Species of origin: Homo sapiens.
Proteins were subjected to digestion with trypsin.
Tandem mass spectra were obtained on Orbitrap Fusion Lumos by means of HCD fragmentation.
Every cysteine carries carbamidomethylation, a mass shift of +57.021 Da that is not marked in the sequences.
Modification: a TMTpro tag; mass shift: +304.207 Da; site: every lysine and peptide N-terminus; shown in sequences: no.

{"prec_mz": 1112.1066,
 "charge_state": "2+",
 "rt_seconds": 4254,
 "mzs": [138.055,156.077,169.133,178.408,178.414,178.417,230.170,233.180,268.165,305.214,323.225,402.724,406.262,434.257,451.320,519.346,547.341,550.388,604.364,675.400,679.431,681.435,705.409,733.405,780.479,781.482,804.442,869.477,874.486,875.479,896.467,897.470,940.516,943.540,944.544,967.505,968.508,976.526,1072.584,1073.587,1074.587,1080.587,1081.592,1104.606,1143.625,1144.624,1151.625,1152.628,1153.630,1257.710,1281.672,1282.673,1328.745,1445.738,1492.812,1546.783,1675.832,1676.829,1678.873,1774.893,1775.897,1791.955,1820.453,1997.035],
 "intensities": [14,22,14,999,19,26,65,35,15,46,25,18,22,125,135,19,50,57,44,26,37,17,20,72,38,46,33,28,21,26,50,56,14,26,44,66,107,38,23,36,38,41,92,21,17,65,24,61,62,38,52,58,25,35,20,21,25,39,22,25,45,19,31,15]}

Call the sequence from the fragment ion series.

Neutral precursor mass: 2222.199 Da, from m/z 1112.1066 at charge 2+.

y series, read from the C-terminus, starting from water plus a proton (19.018):
y1 451.320: +432.302 = K(+304.21)
y2 550.388: +99.068 = V
y3 679.431: +129.043 = E
y4 780.479: +101.048 = T
y5 943.540: +163.061 = Y
y6 1072.584: +129.044 = E
y7 1143.625: +71.041 = A
What is left from the last y ion to MH+: 1079.58 = a gap of unknown composition

Stepping through the b ions from the N-terminus, beginning from a proton (1.007):
b1 434.257: +433.250 = E with the terminal +304.21
b2 547.341: +113.084 = L/I
b3 604.364: +57.023 = G
b4 733.405: +129.041 = E
b5 896.467: +163.062 = Y
b6 967.505: +71.038 = A
b7 1080.587: +113.082 = L/I
b8 1151.625: +71.038 = A

With a calculated mass of 2222.197 Da, ELGEYALAEYTEVK is the matched peptide. The steps do not tell L from I, so the letters chosen there are not shown by the ladders.

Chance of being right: 99%
Peak assignments: 451.320 = y1, 434.257 = b1, 733.405 = b4, 967.505 = b6, 550.388 = y2, 897.470 = b5 isotope, 547.341 = b2, 896.467 = b5, 305.214 = tag ion, 604.364 = b3, 1080.587 = b7, 780.479 = y4, 679.431 = y3, 943.540 = y5, 1151.625 = b8, 1072.584 = y6, 406.262 = a1, 705.409 = a4, 519.346 = a2, 1143.625 = y7